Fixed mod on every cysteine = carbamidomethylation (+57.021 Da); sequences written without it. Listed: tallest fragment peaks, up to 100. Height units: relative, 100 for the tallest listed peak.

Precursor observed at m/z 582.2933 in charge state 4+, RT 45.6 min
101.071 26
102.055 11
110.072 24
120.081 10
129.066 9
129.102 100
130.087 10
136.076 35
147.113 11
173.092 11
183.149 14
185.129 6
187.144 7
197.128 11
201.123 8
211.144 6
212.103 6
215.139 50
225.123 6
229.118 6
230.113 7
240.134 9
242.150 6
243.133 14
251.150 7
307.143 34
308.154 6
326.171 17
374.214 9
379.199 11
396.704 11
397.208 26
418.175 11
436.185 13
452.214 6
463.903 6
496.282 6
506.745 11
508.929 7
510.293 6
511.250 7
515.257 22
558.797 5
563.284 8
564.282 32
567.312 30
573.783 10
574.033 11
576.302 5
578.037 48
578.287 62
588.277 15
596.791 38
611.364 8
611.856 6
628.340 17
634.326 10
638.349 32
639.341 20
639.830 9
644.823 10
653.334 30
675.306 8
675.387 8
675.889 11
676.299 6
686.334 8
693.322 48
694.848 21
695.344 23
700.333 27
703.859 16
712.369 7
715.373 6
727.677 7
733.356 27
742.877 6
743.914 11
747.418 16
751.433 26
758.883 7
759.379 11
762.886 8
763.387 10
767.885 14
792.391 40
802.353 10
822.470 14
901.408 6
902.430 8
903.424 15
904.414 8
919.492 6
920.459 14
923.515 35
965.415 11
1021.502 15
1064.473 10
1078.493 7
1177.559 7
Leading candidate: KVENTRWDYLTQVEKECK, 99%
Modifications: only the fixed ones
Matched intensity: 61%
Bond coverage: 12 of 17
Species: Homo sapiens
Neutral mass: 2325.144 Da
Peak annotations:
101.071	Imm-Q
102.055	Imm-E
129.102	y1-H2O
130.087	y1-NH3
136.076	Imm-Y
147.113	y1
187.144	LT-CO internal
197.128	LT-H2O internal
201.123	VE-CO internal
211.144	b2-NH3
212.103	TQ-H2O internal
215.139	LT internal
229.118	VE internal
230.113	TQ internal
307.143	y2
396.704	y6(2+)
418.175	y3-H2O
436.185	y3
452.214	y7-NH3(2+)
506.745	b8-NH3(2+)
511.250	y8(2+)
515.257	b8(2+)
558.797	y9-H2O(2+)
564.282	y4
578.037	precursor-NH3(4+)
578.287	precursor-NH3(4+) iso1
588.277	b9-NH3(2+)
596.791	b9(2+)
644.823	b10-NH3(2+)
653.334	b10(2+)
675.306	y5-H2O
676.299	y5-NH3
693.322	y5
694.848	b11-H2O(2+)
695.344	b11-NH3(2+)
700.333	y16(3+)
703.859	b11(2+)
733.356	y17(3+)
758.883	b12-H2O(2+)
759.379	b12-NH3(2+)
767.885	b12(2+)
792.391	y6
902.430	y7-H2O
903.424	y7-NH3
920.459	y7
1021.502	y8

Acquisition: This sample is of Homo sapiens origin. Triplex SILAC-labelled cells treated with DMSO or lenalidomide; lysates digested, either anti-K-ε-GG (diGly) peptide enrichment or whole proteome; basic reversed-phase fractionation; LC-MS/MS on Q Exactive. Sample details: extract: whole proteome; method: triplex SILAC (light/medium/heavy), basic reversed-phase fractionation, Q Exactive; silac mix: light DMSO, medium lenalidomide 1 uM, heavy lenalidomide 10 uM; fraction: 04. Peptides were generated by digestion with trypsin. Fragmentation = HCD.